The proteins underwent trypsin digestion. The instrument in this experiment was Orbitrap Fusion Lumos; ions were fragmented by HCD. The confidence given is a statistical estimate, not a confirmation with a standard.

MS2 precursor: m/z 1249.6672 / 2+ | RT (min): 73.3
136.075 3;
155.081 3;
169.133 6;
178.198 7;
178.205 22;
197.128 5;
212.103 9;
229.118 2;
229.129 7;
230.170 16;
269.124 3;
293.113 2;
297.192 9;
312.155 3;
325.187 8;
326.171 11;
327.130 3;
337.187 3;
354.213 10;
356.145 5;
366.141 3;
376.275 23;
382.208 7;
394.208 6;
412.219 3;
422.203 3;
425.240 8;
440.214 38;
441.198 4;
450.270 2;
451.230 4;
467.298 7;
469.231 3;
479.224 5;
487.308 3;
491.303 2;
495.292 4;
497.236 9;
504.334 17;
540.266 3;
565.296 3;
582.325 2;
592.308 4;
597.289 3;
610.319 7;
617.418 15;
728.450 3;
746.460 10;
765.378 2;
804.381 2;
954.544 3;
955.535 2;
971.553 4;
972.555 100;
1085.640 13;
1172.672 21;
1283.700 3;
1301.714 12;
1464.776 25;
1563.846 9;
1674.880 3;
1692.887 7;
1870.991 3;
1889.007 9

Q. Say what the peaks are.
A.
ion	m/z
y(1)	376.275
y(2)	504.334
y(3)	617.418
y(4)	746.460
y(6)	972.555
y(7)	1085.640
y(8)	1172.672
y(9)	1301.714
y(10)	1464.776
y(11)	1563.846
y(12)	1692.887
y(14)	1889.007
b(4)	325.187
b(5)	382.208
b(6)	495.292
b(7)	610.319
y(2)-NH3	487.308
y(4)-H2O	728.450
y(6)-H2O	954.544
y(6)-NH3	955.535
y(9)-H2O	1283.700
y(12)-H2O	1674.880
y(14)-H2O	1870.991
b(7)-H2O	592.308
a(4)	297.192
a(5)	354.213
a(6)	467.298
a(7)	582.325
int GP	155.081
int PV-CO	169.133
int PV	197.128
int GPG	212.103
int LD	229.118
int GPGG	269.124
int YE	293.113
int DPV	312.155
int LDP	326.171
int PEE	356.145
int LDPV	425.240
int PGGLD	440.214
int DPVE	441.198
int LPEE	469.231
int PEELQ	597.289
immonium Y	136.075
intact tag	230.170

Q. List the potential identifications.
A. LGPGGLDPVEVYESLPEELQK[TMT6plex]
ID confidence: 99%

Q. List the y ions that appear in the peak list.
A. y1, y2, y3, y4, y6, y7, y8, y9, y10, y11, y12 and y14.

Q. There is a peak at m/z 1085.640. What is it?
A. What appears at m/z 1085.640 is y(7), namely the last 7 residues (LPEELQK), charge 1+.

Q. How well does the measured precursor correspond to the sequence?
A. Theoretical m/z 1249.6650; mass error +1.7 ppm.